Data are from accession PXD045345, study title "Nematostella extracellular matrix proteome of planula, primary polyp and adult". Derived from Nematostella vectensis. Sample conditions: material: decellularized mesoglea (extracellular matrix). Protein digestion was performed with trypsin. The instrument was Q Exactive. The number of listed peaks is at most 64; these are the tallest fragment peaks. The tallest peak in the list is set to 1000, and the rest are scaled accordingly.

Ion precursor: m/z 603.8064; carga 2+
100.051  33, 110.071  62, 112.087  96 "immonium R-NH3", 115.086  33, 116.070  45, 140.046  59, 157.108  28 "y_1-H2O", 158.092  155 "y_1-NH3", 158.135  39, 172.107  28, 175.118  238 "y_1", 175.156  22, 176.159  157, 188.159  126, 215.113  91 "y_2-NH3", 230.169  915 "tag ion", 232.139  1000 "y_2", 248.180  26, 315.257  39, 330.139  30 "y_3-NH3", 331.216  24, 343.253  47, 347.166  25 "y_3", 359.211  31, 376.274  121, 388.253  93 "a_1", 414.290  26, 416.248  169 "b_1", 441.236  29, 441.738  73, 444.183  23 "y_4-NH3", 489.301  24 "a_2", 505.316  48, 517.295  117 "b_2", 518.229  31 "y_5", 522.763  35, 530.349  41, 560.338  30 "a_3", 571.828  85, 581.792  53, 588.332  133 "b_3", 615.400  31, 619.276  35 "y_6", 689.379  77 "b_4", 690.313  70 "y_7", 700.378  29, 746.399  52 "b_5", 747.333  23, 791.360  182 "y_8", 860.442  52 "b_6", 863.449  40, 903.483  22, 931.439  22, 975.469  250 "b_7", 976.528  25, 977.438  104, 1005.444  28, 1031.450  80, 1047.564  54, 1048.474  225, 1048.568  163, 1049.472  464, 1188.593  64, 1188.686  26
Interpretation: [TMT6plex]-WTATGNDGR [0.99]
Modified residues: a TMT 6/10/11-plex tag on the N-terminus
Precursor error: -0.8 ppm
Bond coverage: 8 of 8
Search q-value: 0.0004
Source protein: Sperm-associated antigen 17 (NEMVEDRAFT_v1g220777, A7T172)
Protein positions: 864-872
Species: Nematostella vectensis
Residues the ladder does not order: none